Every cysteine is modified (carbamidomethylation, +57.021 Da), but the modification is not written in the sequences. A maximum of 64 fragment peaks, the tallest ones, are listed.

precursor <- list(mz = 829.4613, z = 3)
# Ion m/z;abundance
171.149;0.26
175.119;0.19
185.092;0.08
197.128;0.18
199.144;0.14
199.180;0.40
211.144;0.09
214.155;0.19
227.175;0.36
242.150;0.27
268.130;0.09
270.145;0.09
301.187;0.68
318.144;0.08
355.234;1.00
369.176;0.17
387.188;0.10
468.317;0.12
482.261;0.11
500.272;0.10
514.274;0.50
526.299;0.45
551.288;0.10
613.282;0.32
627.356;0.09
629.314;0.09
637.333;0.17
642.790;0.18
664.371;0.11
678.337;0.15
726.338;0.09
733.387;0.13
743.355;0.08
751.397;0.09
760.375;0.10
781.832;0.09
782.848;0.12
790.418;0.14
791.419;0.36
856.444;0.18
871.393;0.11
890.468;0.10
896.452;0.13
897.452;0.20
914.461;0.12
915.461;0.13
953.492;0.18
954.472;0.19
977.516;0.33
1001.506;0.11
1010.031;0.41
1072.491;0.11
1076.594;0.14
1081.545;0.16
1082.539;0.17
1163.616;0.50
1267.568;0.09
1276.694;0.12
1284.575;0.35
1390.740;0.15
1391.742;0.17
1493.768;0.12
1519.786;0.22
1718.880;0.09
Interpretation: unknown
Precursor neutral mass: 2485.362 Da

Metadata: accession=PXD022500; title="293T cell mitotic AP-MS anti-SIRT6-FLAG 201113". Sample organism: Homo sapiens. Experimental condition: strain: HEK293T; material: cells; treatment: paclitaxel (mitotic arrest); time: mitosis; medium: DMEM with 10% fetal bovine serum; extract: anti-FLAG immunoprecipitation, in-gel digest. Digest: trypsin. The instrument was Q Exactive HF, and the fragmentation method was HCD.